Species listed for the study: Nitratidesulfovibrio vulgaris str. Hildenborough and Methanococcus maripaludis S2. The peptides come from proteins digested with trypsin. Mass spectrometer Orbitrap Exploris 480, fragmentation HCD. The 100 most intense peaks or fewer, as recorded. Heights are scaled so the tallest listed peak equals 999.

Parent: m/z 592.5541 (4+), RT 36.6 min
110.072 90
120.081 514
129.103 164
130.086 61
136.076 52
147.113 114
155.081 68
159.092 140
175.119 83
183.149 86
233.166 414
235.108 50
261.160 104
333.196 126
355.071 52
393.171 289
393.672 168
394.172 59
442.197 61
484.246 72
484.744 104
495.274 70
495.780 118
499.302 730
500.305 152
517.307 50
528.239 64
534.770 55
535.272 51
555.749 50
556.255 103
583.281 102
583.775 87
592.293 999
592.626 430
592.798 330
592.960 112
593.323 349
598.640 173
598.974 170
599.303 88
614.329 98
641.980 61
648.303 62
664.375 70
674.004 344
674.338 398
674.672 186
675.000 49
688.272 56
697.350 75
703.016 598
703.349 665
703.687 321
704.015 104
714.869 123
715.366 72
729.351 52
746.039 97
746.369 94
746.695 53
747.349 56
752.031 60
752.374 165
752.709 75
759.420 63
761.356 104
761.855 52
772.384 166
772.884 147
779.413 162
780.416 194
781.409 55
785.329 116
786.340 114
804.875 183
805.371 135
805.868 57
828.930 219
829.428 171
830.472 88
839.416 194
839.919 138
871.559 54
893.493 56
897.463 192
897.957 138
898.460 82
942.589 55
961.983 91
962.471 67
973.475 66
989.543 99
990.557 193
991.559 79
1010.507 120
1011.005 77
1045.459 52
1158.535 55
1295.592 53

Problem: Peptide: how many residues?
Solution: 20 residues long.

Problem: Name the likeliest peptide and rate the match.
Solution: LFSPEHLDALRDMLDDPQVR (confidence 99%)

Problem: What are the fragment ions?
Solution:
110.072 → H immonium
120.081 → F immonium
175.119 → y1+
233.166 → a2+
235.108 → int(FS)
261.160 → b2+
499.302 → y4+
500.305 → y4+ isotope
598.640 → y15+++
598.974 → y15+++ isotope
614.329 → y5+
674.004 → y17+++
674.338 → y17+++ isotope
674.672 → y17+++ 2nd isotope
703.016 → y18+++
703.349 → y18+++ isotope
703.687 → y18+++ 2nd isotope
704.015 → y18+++ 3rd isotope
714.869 → y12++
715.366 → y12++ isotope
729.351 → y6+
752.031 → y19+++
772.384 → y13++
772.884 → y13++ isotope
828.930 → y14++
829.428 → y14++ isotope
897.463 → y15++
897.957 → y15++ isotope
898.460 → y15++ 2nd isotope
961.983 → y16++
973.475 → y8+
1010.507 → b9+